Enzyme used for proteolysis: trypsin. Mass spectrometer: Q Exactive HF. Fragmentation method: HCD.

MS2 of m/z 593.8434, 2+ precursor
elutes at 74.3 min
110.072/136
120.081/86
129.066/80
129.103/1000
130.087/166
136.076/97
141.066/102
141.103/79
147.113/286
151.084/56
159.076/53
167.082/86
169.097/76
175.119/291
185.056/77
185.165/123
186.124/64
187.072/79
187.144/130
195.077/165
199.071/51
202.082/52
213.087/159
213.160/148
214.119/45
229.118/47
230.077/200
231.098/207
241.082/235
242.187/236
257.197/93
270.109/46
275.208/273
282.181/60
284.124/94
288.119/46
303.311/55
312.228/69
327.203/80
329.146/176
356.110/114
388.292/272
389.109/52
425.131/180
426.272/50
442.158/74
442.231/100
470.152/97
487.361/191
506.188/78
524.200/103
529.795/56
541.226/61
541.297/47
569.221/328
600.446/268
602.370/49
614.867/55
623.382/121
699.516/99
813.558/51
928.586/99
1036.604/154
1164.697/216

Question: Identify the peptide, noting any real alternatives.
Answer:
* EEDNVLVLKK (confidence 0.90)

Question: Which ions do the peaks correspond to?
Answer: {"129.10": "y(1)-18", "569.22": "b(5)-18", "147.11": "y(1)", "275.21": "y(2)", "388.29": "y(3)", "600.45": "y(5)", "241.08": "b(2)-18", "231.10": "a(2)", "487.36": "y(4)", "329.15": "int. DNV", "130.09": "y(1)-17", "356.11": "b(3)-18", "442.23": "int. DNVL", "699.52": "y(6)", "928.59": "y(8)", "470.15": "b(4)-18", "257.20": "y(2)-18", "327.20": "int. NVL", "312.23": "int. VLV", "813.56": "y(7)", "426.27": "int. NVLV"}

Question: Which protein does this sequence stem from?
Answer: Protein disulfide-isomerase (P4hb, P09103), residues 24 to 33.

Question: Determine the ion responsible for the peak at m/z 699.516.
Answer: m/z 699.516: y(6), the last 6 residues (VLVLKK), charge 1+.